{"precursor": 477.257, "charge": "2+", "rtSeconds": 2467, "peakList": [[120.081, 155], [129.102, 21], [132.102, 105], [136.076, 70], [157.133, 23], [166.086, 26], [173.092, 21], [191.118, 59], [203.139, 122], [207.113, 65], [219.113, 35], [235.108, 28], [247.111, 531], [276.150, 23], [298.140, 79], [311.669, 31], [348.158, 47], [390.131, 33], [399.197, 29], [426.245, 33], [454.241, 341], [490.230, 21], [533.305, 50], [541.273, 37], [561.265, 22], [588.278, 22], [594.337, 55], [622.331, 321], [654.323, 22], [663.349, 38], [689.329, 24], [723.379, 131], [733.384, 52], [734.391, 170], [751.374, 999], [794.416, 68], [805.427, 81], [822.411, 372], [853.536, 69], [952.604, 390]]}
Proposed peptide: REPAPAEAL
P(correct): 0.99
Mods: none | Cleavages seen: 5 of 8 | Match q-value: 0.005 | Precursor neutral mass: 952.499 Da | Order taken from the database: R1-A4
Peak assignments: {"y1": 132.102, "y2": 203.139, "b4-NH3^2": 219.113, "b5^2": 276.150, "EPA internal": 298.140, "b6^2": 311.669, "a4": 426.245, "b4": 454.241, "a6": 594.337, "b6": 622.331, "a7": 723.379, "b7": 751.374, "a8": 794.416, "b8": 822.411}

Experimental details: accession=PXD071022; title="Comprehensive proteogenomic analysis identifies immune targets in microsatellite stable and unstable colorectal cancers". Organism: Homo sapiens. No protease was added before measurement. The measurements were made on Orbitrap Ascend.